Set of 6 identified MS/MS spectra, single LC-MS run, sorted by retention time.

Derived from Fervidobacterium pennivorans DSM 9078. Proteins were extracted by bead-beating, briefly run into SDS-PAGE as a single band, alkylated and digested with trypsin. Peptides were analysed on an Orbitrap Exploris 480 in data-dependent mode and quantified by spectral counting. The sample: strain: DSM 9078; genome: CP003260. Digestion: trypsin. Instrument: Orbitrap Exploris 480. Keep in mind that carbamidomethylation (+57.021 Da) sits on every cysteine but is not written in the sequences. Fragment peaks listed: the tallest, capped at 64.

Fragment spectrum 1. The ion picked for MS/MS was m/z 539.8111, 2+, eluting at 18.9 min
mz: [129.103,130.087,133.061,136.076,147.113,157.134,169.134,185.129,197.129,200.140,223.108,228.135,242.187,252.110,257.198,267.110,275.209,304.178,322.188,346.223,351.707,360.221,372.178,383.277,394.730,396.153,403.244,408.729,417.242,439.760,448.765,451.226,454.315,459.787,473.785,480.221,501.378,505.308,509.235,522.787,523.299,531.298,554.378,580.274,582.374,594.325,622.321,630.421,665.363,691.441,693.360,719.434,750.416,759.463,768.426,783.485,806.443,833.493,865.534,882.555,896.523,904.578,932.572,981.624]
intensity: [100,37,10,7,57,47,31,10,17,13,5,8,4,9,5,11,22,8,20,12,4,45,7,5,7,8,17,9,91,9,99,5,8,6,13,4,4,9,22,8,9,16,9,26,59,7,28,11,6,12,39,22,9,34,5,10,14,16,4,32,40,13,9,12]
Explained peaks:
- 133.061: y_1
- 228.135: y_2-H2O
- 351.707: b_6-NH3(2+)
- 360.221: b_6(2+)
- 383.277: b_3
- 408.729: b_7-NH3(2+)
- 417.242: b_7(2+)
- 454.315: b_4
- 473.785: b_8(2+)
- 480.221: y_4-NH3
- 531.298: precursor-NH3(2+)
- 554.378: a_5
- 582.374: b_5
- 691.441: a_6
- 719.434: b_6
Assignment: RIIAQHNLN [high, 98%]
Chemical formula: C46H79N17O13

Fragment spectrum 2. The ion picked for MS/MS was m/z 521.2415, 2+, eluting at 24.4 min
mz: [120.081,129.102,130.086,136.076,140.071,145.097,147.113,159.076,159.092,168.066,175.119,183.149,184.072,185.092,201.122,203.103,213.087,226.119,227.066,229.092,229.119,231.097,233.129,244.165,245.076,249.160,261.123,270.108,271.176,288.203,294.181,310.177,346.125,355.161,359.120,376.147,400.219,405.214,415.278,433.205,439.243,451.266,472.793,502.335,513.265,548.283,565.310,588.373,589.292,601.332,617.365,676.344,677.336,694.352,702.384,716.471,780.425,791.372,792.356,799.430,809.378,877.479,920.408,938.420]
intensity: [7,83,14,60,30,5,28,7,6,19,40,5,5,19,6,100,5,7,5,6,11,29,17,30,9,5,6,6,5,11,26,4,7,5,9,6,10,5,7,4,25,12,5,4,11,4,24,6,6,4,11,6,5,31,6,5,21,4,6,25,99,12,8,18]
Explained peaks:
- 136.076: immonium Y
- 175.119: y_1
- 203.103: a_2
- 213.087: b_2-H2O
- 227.066: ED-H2O internal
- 231.097: b_2
- 245.076: ED internal
- 271.176: y_2-NH3
- 288.203: y_2
- 346.125: b_3
- 359.120: DEN internal
- 451.266: y_3
- 548.283: y_4-NH3
- 565.310: y_4
- 676.344: y_5-H2O
- 694.352: y_5
- 791.372: y_6-H2O
- 792.356: y_6-NH3
- 809.378: y_6
- 920.408: y_7-H2O
- 938.420: y_7
Assignment: TEDENYIR via the M+2 peak [high, 99%]
Chemical formula: C43H66N12O18

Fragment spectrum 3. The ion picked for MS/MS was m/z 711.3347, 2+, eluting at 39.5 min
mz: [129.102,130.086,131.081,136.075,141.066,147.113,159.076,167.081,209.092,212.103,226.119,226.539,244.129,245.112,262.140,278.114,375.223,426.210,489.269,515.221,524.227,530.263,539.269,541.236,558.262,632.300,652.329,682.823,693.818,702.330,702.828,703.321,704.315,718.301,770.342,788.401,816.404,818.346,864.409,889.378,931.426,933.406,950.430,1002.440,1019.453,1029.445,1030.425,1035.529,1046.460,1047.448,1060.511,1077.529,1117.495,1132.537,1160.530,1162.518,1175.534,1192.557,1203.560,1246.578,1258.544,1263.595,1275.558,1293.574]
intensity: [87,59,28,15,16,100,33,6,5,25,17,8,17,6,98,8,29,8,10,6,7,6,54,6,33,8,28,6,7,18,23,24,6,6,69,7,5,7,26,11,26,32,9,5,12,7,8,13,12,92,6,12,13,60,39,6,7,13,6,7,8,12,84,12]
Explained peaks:
- 129.102: y_1-H2O
- 130.086: y_1-NH3
- 131.081: a_2
- 136.075: immonium Y
- 141.066: b_2-H2O
- 147.113: y_1
- 159.076: b_2
- 212.103: b_3-H2O
- 244.129: y_2-H2O
- 245.112: y_2-NH3
- 262.140: y_2
- 278.114: YN internal
- 375.223: y_3
- 426.210: DGRP internal
- 489.269: y_4
- 515.221: b_10-H2O(2+)
- 524.227: b_10(2+)
- 530.263: y_9-H2O(2+)
- 539.269: y_9(2+)
- 541.236: b_6-NH3
- 558.262: b_6
- 632.300: y_11(2+)
- 652.329: y_5
- 682.823: y_12(2+)
- 702.330: precursor-H2O(2+)
- 702.828: precursor-NH3(2+)
- 718.301: PDYNLD internal
- 770.342: b_8
- 864.409: y_7
- 933.406: b_9
- 1019.453: a_10
- 1029.445: b_10-H2O
- 1030.425: b_10-NH3
- 1047.448: b_10
- 1060.511: y_9-NH3
- 1077.529: y_9
- 1132.537: a_11
- 1160.530: b_11
- 1175.534: y_10-NH3
- 1192.557: y_10
- 1246.578: y_11-NH3
- 1263.595: y_11
- 1275.558: b_12
Assignment: GTADGRPDYNLDK [high, 99%]
Chemical formula: C59H92N18O23

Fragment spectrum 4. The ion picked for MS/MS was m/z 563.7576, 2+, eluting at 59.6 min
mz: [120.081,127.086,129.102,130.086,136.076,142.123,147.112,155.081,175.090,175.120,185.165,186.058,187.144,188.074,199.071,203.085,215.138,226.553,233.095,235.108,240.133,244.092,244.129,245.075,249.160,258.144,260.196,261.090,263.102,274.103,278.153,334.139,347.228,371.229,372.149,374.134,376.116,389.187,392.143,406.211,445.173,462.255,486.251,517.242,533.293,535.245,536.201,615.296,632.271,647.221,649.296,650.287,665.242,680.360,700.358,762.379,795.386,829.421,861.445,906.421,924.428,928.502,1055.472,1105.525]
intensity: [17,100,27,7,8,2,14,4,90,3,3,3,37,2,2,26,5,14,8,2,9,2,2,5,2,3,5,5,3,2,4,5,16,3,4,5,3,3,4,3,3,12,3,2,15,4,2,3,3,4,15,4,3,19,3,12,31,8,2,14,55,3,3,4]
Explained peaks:
- 120.081: immonium F
- 129.102: y_1-H2O
- 130.086: y_1-NH3
- 147.112: y_1
- 175.090: a_2
- 203.085: b_2
- 233.095: ME-CO internal
- 235.108: DF-CO internal
- 245.075: ED internal
- 258.144: y_5-H2O(2+)
- 260.196: y_2
- 261.090: ME internal
- 263.102: DF internal
- 274.103: ADS internal
- 334.139: DFA internal
- 347.228: y_3
- 374.134: EDF-H2O internal
- 376.116: MED internal
- 392.143: EDF internal
- 462.255: y_4
- 533.293: y_5
- 680.360: y_6
- 795.386: y_7
- 906.421: y_8-H2O
- 924.428: y_8
- 1055.472: y_9
Assignment: AMEDFADSLK [high, 99%]
Chemical formula: C48H75N11O18S

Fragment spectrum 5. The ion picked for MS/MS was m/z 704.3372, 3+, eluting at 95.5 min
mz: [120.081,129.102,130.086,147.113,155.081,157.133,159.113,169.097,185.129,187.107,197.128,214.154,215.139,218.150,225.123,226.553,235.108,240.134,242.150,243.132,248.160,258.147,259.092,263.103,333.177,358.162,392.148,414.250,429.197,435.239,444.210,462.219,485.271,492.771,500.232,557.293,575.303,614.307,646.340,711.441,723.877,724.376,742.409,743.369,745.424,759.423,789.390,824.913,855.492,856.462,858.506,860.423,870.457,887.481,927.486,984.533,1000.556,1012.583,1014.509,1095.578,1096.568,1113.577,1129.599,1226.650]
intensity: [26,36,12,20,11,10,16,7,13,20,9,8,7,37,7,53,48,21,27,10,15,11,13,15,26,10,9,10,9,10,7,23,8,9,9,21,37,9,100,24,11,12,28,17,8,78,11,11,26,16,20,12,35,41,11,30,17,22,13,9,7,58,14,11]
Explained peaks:
- 120.081: immonium F
- 129.102: y_1-H2O
- 130.086: y_1-NH3
- 147.113: y_1
- 235.108: a_2
- 248.160: y_2
- 263.103: b_2
- 392.148: b_3
- 723.877: y_13(2+)
- 724.376: y_13(2+) isotope
- 789.390: y_14(2+)
- 824.913: y_15(2+)
- 860.423: y_16(2+)
Assignment: DFEAAMAGLDDRLSELETK [fairly high, 90%]
Chemical formula: C89H143N23O34S

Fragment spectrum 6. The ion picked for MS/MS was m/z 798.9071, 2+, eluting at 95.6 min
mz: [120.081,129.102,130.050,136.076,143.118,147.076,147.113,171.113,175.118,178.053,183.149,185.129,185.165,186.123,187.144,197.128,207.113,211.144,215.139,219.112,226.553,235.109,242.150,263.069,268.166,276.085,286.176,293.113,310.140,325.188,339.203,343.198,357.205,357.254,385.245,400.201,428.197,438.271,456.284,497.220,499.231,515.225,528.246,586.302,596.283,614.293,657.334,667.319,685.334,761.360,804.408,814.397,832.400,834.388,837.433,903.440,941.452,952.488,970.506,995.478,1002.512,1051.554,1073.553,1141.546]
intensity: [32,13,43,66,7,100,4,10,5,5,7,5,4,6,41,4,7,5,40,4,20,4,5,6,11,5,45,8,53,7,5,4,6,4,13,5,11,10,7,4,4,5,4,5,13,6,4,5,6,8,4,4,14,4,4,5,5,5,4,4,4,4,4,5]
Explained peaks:
- 120.081: immonium F
- 130.050: y_1-NH3
- 136.076: immonium Y
- 143.118: AV-CO internal
- 147.076: y_1
- 171.113: AV internal
- 183.149: PI-CO internal
- 185.129: IA internal
- 187.144: a_2
- 197.128: b_2-H2O
- 207.113: AY-CO internal
- 211.144: PI internal
- 215.139: b_2
- 219.112: FA internal
- 235.109: AY internal
- 242.150: AVA internal
- 268.166: b_3-H2O
- 286.176: b_3
- 293.113: y_2-NH3
- 310.140: y_2
- 339.203: AVAP internal
- 385.245: b_4
- 428.197: PIGC internal
- 438.271: b_5-H2O
- 456.284: b_5
- 515.225: PIGCS internal
- 528.246: y_4
- 614.293: PIGCSV internal
- 952.488: b_10-H2O
- 970.506: b_10
- 1051.554: b_11-H2O
- 1141.546: y_10
Assignment: TIAVAPIGCSVFAYQ [high, 99%]
Chemical formula: C73H113N17O21S